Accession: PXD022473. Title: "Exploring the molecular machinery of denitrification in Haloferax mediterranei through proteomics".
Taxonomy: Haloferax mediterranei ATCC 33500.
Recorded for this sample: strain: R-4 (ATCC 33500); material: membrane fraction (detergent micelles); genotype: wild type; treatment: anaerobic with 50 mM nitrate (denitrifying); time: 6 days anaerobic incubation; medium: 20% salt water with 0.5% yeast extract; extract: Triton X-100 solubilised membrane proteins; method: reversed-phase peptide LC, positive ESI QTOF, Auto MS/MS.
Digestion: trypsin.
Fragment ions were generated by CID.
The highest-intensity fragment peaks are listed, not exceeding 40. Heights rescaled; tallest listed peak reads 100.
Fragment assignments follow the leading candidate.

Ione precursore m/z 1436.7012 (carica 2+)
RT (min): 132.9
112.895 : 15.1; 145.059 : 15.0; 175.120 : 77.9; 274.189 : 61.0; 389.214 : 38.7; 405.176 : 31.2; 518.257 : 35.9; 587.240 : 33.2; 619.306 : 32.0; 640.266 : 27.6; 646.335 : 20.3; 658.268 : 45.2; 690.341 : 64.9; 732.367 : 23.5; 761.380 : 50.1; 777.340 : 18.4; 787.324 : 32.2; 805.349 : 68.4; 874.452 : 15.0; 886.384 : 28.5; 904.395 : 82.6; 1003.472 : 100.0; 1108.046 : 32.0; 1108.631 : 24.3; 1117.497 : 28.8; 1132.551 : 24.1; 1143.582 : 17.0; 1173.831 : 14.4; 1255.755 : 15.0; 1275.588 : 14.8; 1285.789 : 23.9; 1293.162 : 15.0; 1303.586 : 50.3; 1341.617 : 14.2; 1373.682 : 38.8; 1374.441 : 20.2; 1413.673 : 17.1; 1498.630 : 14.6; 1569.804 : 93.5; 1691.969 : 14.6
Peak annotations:
175.12 y1
274.19 y2
389.21 y3
518.26 y4
619.31 y5
690.34 y6
761.38 y7
874.45 y8
1132.55 y10
1373.68 y13
1569.80 y15
1143.58 y22++
1293.16 y25++
587.24 b6
658.27 b7
805.35 b8
904.40 b9
1003.47 b10
1117.50 b12
1303.59 b13
640.27 b7-H2O
787.32 b8-H2O
886.38 b9-H2O
145.06 a2
777.34 a8
405.18 internal DAAF
What it could be: {"N(deam)GDIDAAFVVGGWPVGAIEELAATEDVR": "near certain"}
Modified residues: deamidation on N1 | Molecular formula: C127H194N32O44 | Precursor error: -1.7 ppm | Share of listed intensity explained: 81% | Backbone bonds with an ion: 18 of 27 | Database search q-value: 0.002 | Protein: C4-dicarboxylate ABC transporter substrate-binding protein (imp, I3R8S8) | Protein positions: 211-238 | Protein's organism: Haloferax mediterranei